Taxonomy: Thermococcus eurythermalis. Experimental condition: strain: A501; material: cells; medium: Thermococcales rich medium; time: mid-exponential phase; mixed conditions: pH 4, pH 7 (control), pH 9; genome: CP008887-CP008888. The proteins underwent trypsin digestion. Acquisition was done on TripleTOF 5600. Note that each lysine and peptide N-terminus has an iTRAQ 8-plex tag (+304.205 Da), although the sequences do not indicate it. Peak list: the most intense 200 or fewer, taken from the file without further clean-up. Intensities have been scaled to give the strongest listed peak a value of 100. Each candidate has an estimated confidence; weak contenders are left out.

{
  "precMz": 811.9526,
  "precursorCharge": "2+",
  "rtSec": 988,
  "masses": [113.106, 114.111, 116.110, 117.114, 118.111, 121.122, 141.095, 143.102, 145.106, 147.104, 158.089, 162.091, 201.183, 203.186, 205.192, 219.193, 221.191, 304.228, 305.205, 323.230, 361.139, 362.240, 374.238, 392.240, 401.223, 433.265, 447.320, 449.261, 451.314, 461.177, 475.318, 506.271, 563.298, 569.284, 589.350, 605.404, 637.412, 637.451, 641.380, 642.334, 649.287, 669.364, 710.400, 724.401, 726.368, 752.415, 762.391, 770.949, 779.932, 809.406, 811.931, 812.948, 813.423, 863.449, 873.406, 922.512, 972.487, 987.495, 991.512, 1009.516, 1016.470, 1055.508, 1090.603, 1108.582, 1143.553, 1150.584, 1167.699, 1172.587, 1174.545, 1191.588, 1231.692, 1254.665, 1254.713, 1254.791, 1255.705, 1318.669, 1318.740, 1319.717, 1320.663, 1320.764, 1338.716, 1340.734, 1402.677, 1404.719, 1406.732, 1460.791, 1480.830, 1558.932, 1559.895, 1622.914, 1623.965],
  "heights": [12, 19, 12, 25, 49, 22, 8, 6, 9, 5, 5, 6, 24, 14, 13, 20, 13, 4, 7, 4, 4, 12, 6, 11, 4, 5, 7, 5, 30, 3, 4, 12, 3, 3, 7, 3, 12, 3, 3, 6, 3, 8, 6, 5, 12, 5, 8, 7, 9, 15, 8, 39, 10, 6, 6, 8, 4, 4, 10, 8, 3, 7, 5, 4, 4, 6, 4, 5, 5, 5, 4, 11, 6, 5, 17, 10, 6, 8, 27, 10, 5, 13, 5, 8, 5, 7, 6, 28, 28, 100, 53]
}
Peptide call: SGGYGM(+15.99)ISVK
Posterior probability: 90%
Modifications: oxidation on M6 | Calculated monoisotopic mass: 1621.8959 Da | Mass error: -3.2 ppm | Backbone bonds with an ion: 6 of 9 | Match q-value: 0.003 | Neutral mass: 1621.891 Da
Matched peaks: 113.106 reporter ion, 114.111 reporter ion, 116.110 reporter ion, 117.114 reporter ion, 118.111 reporter ion, 121.122 reporter ion, 305.205 whole tag, 392.240 b1, 449.261 b2, 451.314 y1, 637.412 y3, 726.368 b5, 809.406 b6-CH4SO, 873.406 b6, 1009.516 b8-CH4SO, 1055.508 b8-H2O, 1108.582 b9-CH4SO, 1172.587 b9